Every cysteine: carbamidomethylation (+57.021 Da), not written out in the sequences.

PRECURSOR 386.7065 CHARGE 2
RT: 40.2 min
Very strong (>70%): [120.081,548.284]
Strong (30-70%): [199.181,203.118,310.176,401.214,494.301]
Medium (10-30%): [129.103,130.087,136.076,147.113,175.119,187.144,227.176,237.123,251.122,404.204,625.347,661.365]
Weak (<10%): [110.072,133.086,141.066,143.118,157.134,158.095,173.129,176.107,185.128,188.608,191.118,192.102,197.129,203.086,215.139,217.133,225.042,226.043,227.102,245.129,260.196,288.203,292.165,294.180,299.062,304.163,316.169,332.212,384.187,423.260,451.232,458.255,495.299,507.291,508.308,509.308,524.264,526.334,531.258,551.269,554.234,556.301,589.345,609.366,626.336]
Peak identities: 147.113 y1 +K, 310.176 y2 +Y, 423.260 y3 +L, 494.301 y4 +A, 129.103 y1-H2O, 130.087 y1-NH3, 292.165 y2-H2O, 251.122 a2, 316.169 internal-MAL, 120.081 imm F, 136.076 imm Y
Proposed peptide: FMALYK
Conf.: 99%
Could also be: -
Intensity explained: 36%
Protein match: Replication factor C subunit 3 (RFC3, P40938)
Position in protein: 339-344
Precursor neutral mass: 771.398 Da
Residues whose order the peaks leave open: F1-M2

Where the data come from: Biological source: Homo sapiens. Proteolytic enzyme: trypsin. Acquired with HCD fragmentation.